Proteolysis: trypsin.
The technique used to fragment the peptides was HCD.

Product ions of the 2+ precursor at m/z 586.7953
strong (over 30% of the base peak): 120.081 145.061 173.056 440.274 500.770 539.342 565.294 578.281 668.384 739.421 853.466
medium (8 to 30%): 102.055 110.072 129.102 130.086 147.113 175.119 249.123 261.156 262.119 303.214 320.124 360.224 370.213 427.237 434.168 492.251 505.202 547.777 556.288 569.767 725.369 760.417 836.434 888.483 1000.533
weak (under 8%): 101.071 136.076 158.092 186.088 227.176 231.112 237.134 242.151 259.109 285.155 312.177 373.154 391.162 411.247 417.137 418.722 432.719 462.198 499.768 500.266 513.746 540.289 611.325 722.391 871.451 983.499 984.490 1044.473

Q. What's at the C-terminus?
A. Lysine, i.e. K.

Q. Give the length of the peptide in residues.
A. A total of 9 residues.

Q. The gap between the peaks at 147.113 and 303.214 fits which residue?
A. The observed gap, 156.101, agrees with the residue mass of arginine (R), 156.101.

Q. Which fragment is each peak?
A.
* 147.113 = y1 +K
* 303.214 = y2 +R
* 440.274 = y3 +H
* 539.342 = y4 +V
* 668.384 = y5 +E
* 739.421 = y6 +A
* 370.213 = y6 2+
* 853.466 = y7 +N
* 427.237 = y7 2+
* 1000.533 = y8 +F
* 500.770 = y8 2+
* 173.056 = b1 +(carb)-E
* 320.124 = b2 +F
* 434.168 = b3 +N
* 505.202 = b4 +A
* 513.746 = b8 2+
* 129.102 = y1-H2O
* 130.086 = y1-NH3
* 722.391 = y6-NH3
* 836.434 = y7-NH3
* 418.722 = y7-NH3 2+
* 983.499 = y8-NH3
* 417.137 = b3-NH3
* 145.061 = a1
* 578.281 = parent-NH3 2+
* 158.092 = int(NA-CO)
* 186.088 = int(NA)
* 237.134 = int(VH)
* 262.119 = int(FN)
* 462.198 = int(FNAE)
* 102.055 = immonium E
* 110.072 = immonium H
* 120.081 = immonium F

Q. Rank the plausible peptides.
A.
#1 (carb)-EFNAEVHRK [99%]

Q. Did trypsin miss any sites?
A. The number of missed sites is 1: after R8.